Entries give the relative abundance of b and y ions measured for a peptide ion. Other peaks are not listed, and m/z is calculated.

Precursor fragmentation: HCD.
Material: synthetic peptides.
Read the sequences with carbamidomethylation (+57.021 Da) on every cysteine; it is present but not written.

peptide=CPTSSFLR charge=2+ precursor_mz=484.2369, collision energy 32
807.436  38% y7
710.383  100% y6
609.336  70% y5
522.303  41% y4
435.271  16% y3
404.222  61% y7 2+
359.138  19% b3
288.203  7% y2
258.091  7% b2
175.119  53% y1

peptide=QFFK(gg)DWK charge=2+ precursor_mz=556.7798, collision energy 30
984.494  11% y6
837.425  47% y5
690.357  29% y4
448.219  35% y3
423.203  4% b3
419.216  12% y5 2+
345.682  2% y4 2+
333.192  100% y2
276.134  7% b2
147.113  39% y1

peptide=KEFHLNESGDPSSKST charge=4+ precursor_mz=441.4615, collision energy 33
898.442  5% b7
769.399  6% b6
655.356  16% b5
606.309  23% y6
579.265  61% b10 2+
542.272  32% b4
521.751  29% b9 2+
519.583  2% b14 3+
509.257  48% y5
493.241  26% b8 2+
449.725  35% b7 2+
422.225  37% y4
405.213  10% b3
385.203  27% b6 2+
335.193  18% y3
328.182  5% b5 2+
303.658  100% y6 2+
271.640  5% b4 2+
258.145  5% b2
207.098  6% y2
120.066  56% y1

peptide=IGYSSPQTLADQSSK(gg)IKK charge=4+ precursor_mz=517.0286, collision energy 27
1118.616  5% y9
1047.579  5% y8
932.552  3% y7
866.465  9% y15 2+
834.399  3% b8
822.949  5% y14 2+
804.494  7% y6
779.433  11% y13 2+
733.352  6% b7
730.907  9% y12 2+
717.462  4% y5
666.878  100% y11 2+
651.341  2% y17 3+
640.334  3% b17 3+
632.334  2% y16 3+
616.354  45% y10 2+
605.293  4% b6
559.812  68% y9 2+
548.969  2% y14 3+
524.293  14% y8 2+
519.958  29% y13 3+
466.780  7% y7 2+
444.921  2% y11 3+
421.208  3% b4
411.238  3% y10 3+
402.751  2% y6 2+
388.292  2% y3
334.176  4% b3
275.208  4% y2
171.113  12% b2
147.113  7% y1

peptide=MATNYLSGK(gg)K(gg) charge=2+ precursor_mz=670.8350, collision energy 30
1209.622  7% y9
1138.585  24% y8
1080.514  5% b9
1037.537  25% y7
923.495  45% y6
781.355  2% b7
760.431  75% y5
694.323  4% b6
647.347  100% y4
605.315  7% y9 2+
581.239  18% b5
569.796  8% y8 2+
560.315  53% y3
519.272  2% y7 2+
503.294  22% y2
462.251  4% y6 2+
418.175  9% b4
304.133  15% b3
261.156  47% y1
203.085  35% b2

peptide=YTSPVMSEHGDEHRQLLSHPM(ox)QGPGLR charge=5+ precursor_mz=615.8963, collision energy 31
971.468  10% y26 3+
908.775  12% y24 3+
876.424  24% y23 3+
871.445  17% y8
843.401  71% y22 3+
799.721  59% y21 3+
774.393  7% y7
770.710  10% y20 3+
727.696  32% y19 3+
627.357  20% y6
624.660  15% y16 3+
581.646  22% y15 3+
499.299  10% y5
436.226  100% y8 2+
265.118  32% b2
175.119  12% y1

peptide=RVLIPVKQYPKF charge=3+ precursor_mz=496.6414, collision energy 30
1097.683  7% b9
1006.572  9% y8
909.519  5% y7
810.451  17% y6
806.561  10% b7
682.356  8% y5
678.466  34% b6
661.919  12% b11 2+
597.872  8% b10 2+
554.297  10% y4
549.345  22% b9 2+
503.790  17% y8 2+
482.345  100% b4
467.813  13% b8 2+
405.729  8% y6 2+
391.234  20% y3
369.261  44% b3
294.181  8% y2
290.202  8% b5 2+
256.177  5% b2
166.086  44% y1

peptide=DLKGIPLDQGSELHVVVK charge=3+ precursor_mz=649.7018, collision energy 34
1420.779  2% y13
1366.721  1% b13
1323.727  2% y12
1253.637  2% b12
1210.643  13% y11
1095.616  5% y10
967.557  33% y9
910.536  13% y8
859.994  4% y16 2+
852.483  15% b8
851.462  4% b16 2+
823.504  9% y7
801.928  5% b15 2+
795.946  3% y15 2+
752.394  6% b14 2+
737.456  15% b7
710.893  59% y13 2+
694.461  13% y6
662.367  2% y12 2+
624.372  20% b6
605.825  8% y11 2+
581.377  23% y5
548.311  4% y10 2+
527.319  100% b5
519.285  3% b10 2+
484.282  7% y9 2+
455.771  7% y8 2+
444.318  18% y4
426.745  2% b8 2+
414.235  50% b4
369.231  2% b7 2+
357.213  8% b3
347.734  5% y6 2+
345.250  25% y3
312.689  14% b6 2+
291.192  5% y5 2+
246.181  26% y2
229.118  9% b2
147.113  36% y1